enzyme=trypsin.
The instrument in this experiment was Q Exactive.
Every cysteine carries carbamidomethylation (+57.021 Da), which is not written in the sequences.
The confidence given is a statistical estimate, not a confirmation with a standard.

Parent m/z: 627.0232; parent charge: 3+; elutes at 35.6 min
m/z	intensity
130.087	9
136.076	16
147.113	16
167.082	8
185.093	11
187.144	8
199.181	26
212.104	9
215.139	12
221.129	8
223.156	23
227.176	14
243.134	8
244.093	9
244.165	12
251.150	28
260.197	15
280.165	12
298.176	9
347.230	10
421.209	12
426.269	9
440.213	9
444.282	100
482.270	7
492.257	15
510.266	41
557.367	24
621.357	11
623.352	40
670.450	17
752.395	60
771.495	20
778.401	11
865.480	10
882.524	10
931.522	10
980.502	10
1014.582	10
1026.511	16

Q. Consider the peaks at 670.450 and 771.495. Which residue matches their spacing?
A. Taking the difference yields 101.045, in agreement with threonine (T), residue mass 101.048.

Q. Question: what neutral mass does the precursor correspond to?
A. 1878.048 Da [(m/z − 1.00728) × 3].

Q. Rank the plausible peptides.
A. HISTAIEIDQTLLPSLK (almost certain, 99%)

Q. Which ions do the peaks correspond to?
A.
- y1, 147.113
- y2, 260.197
- y3, 347.230
- y4, 444.282
- y5, 557.367
- y6, 670.450
- y7, 771.495
- y9, 1014.582
- b2, 251.150
- b5, 510.266
- b6, 623.352
- b7, 752.395
- b8, 865.480
- b9, 980.502
- y1-NH3, 130.087
- y4-H2O, 426.269
- y8-NH3, 882.524
- b5-H2O, 492.257
- a2, 223.156
- a5, 482.270
- PS-H2O internal, 167.082
- PS internal, 185.093
- TL-CO internal, 187.144
- LL-CO internal, 199.181
- TL internal, 215.139
- LL internal, 227.176
- IE internal, 243.134
- DQ internal, 244.093
- LPS-H2O internal, 280.165
- LPS internal, 298.176

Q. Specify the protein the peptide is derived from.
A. fumarate hydratase (M513_11547, A0A085LRI7), residues 1277 to 1293 (shared; other genes: 1).